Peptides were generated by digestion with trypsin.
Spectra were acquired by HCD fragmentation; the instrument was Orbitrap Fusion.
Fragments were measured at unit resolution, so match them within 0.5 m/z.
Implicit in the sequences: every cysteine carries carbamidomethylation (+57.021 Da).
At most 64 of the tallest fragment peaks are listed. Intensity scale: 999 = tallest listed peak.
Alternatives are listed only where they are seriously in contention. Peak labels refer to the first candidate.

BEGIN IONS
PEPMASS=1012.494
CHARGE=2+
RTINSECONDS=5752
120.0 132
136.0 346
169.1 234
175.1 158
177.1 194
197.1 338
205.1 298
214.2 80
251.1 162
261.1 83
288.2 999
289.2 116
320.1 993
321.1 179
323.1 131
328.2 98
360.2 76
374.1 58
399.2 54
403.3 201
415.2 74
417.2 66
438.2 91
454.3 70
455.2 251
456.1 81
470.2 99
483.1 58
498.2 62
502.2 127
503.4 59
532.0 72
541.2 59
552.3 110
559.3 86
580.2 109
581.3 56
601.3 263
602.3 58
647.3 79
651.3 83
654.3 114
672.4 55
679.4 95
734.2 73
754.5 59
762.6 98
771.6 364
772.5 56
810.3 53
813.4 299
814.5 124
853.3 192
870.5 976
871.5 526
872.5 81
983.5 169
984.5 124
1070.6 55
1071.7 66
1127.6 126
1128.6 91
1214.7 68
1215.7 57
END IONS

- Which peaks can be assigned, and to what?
  175.1 y1 +R | 288.2 y2 +I | 403.3 y3 +D | 502.2 y4 +V | 601.3 y5 +V | 813.4 y7 +PD | 870.5 y8 +G | 983.5 y9 +I | 1070.6 y10 +S | 1127.6 y11 +G | 1214.7 y12 +S | 771.6 y15 2+ +PVM | 205.1 b2 +GF | 320.1 b3 +D | 483.1 b4 +Y | 580.2 b5 +P | 679.4 b6 +V | 810.3 b7 +M | 177.1 a2 | 455.2 a4 | 552.3 a5 | 651.3 a6 | 120.0 imm. F | 136.0 imm. Y | 602.3 y5 isotope | 814.5 y7 isotope | 871.5 y8 isotope | 984.5 y9 isotope | 1128.6 y11 isotope | 1215.7 y12 isotope

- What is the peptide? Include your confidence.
  GFDYPVMSGSIGPDVVDIR, probability 99%